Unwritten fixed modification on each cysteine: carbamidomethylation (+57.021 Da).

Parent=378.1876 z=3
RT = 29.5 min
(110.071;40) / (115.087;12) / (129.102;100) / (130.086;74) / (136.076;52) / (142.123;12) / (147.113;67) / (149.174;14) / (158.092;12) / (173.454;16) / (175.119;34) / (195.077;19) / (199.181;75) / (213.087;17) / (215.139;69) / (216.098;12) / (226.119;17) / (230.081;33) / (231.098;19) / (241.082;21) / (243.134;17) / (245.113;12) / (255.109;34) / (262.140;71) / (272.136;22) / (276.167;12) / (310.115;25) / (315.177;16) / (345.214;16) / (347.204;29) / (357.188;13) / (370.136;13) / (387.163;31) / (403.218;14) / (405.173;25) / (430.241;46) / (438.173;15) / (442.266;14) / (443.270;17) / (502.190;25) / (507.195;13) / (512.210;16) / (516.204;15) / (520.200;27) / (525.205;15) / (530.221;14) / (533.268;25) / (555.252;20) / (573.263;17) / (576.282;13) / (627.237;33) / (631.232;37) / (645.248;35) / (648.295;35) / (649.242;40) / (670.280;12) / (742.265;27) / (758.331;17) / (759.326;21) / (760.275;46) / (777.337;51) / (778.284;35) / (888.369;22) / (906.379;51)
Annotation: 129.10 is y1-H2O; 199.18 is a2; 130.09 is y1-NH3; 262.14 is y2; 147.11 is y1; 777.34 is y6; 906.38 is y7; 648.30 is y5; 387.16 is DRD internal; 502.19 is DRDD internal; 533.27 is y4; 888.37 is y7-H2O; 759.33 is y6-H2O; 516.20 is EDRD internal; 530.22 is EEDR internal; 245.11 is y2-NH3
Ranked matches:
* LLEEDRDDK, probability 99%
Elemental formula: C46H77N13O20; Monoisotopic mass: 1131.5408 Da; Error: +0.2 ppm; Explained intensity: 38%; Bond coverage: 6 of 8; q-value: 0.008; Protein match: Ribosome biogenesis GTPase A (ylqF, D5RD51); Position in protein: 233-241; Observed mass: 1131.541 Da; Residues whose order the peaks leave open: R6-D7

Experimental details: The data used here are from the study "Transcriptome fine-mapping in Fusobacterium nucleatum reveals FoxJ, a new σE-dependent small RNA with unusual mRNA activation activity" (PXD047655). Organism of origin: Fusobacterium nucleatum subsp. nucleatum ATCC 23726. The sample: strain: ATCC 23726; material: cells; genome: NZ_CP028109.1. The proteins had been digested by trypsin. Measured on Orbitrap Fusion (HCD).